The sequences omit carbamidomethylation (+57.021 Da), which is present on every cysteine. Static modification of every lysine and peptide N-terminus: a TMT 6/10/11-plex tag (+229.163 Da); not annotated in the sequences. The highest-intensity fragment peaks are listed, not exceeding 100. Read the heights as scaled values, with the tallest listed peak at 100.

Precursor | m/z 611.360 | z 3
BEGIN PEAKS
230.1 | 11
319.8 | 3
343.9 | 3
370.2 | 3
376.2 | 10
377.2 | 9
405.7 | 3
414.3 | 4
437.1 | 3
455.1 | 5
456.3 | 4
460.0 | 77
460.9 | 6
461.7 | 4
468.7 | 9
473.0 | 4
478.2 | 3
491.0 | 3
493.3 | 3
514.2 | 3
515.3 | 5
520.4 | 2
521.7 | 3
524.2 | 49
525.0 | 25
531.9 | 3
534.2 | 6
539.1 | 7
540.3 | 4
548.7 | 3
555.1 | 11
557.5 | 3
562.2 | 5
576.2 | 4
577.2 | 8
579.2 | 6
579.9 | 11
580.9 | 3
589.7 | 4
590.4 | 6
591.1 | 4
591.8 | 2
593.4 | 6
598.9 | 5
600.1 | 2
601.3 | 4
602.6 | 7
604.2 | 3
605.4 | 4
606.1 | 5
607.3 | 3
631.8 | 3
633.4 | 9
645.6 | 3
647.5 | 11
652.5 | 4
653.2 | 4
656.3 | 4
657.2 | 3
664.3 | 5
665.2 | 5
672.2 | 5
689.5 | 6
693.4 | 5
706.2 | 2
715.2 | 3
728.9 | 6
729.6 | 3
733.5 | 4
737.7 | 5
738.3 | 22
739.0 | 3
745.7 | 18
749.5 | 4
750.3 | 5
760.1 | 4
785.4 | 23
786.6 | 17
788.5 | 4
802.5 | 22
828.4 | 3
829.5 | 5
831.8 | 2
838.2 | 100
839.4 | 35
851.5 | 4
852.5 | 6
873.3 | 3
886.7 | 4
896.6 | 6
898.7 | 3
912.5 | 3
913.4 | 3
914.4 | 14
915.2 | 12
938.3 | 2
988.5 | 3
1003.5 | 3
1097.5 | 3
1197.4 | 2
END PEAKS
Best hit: unknown
Precursor neutral mass: 1831.058 Da

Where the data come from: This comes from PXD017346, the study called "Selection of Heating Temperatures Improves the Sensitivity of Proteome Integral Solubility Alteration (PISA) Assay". Organism of origin: Homo sapiens. Sample conditions: material: cell line lysate. Digestion was done with trypsin. Run on Orbitrap Fusion, fragmented with CID. The fragment scans are low resolution (about ±0.5 m/z).